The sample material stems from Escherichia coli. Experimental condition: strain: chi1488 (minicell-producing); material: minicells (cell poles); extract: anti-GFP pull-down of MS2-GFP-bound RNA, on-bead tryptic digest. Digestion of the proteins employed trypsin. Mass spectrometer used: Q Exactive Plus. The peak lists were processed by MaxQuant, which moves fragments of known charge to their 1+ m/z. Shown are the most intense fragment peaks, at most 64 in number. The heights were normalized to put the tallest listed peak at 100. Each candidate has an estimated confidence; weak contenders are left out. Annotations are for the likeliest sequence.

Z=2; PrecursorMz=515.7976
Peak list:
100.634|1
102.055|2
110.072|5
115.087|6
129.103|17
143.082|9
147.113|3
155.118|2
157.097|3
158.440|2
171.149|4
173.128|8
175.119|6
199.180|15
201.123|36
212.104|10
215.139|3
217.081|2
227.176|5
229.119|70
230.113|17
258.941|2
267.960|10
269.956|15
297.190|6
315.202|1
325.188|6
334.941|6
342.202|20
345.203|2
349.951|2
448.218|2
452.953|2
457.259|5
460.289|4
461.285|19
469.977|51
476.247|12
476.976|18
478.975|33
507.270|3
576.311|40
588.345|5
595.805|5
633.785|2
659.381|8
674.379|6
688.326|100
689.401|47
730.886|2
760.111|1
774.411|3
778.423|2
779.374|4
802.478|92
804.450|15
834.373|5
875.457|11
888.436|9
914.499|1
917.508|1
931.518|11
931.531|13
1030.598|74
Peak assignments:
147.113  y1
461.285  y4
576.311  y5
689.401  y6
345.203  y6^2
802.478  y7
931.518  y8
229.119  b2
342.202  b3
129.103  y1-H2O
914.499  y8-NH3
457.259  y8-H2O^2
201.123  a2
102.055  Imm-E
Ranked matches:
1) VELLDSARK (firm, 99%)
Modified residues: none | Precursor mass error: -1.2 ppm